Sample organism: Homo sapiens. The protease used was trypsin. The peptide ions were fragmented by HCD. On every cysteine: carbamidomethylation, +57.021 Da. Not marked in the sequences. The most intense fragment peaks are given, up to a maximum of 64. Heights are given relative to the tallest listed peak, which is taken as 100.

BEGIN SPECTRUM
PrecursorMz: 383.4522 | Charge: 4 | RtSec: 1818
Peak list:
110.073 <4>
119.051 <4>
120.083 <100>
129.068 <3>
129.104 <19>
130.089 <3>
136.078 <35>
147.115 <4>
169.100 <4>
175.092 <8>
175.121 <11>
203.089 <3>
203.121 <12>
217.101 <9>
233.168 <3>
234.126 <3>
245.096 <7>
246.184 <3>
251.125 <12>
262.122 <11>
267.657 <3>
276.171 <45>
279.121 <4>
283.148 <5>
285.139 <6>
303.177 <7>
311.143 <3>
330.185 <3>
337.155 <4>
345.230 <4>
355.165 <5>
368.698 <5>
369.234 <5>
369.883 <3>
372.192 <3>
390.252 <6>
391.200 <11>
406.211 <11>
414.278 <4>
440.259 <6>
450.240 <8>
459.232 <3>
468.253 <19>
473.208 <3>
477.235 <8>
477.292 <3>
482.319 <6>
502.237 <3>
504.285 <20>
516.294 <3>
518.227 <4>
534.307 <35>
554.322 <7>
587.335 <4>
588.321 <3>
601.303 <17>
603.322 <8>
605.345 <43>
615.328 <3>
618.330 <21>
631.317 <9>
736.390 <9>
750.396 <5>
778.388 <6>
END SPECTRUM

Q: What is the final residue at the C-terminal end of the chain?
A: It is lysine (K).

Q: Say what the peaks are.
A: 147.115 -> y1 +K | 390.252 -> y3 +SR | 534.307 -> y5 +GS | 267.657 -> y5^2 | 605.345 -> y6 +A | 303.177 -> y6^2 | 736.390 -> y7 +M | 368.698 -> y7^2 | 372.192 -> b3 +QDK | 129.104 -> y1-H2O | 130.089 -> y1-NH3 | 516.294 -> y5-H2O | 587.335 -> y6-H2O | 588.321 -> y6-NH3 | 355.165 -> b3-NH3 | 468.253 -> b4-NH3 | 631.317 -> b5-NH3 | 778.388 -> b6-NH3 | 129.068 -> AG internal | 175.092 -> MA-CO internal | 203.089 -> MA internal | 251.125 -> FM-CO internal | 279.121 -> FM internal | 283.148 -> YF-CO internal | 311.143 -> YF internal | 120.083 -> Imm-F | 136.078 -> Imm-Y

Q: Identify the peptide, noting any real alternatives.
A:
1. QDKIYFMAGSSRK, probability 99%

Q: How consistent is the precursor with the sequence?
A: The expected m/z is 383.4488, making the error +8.9 ppm.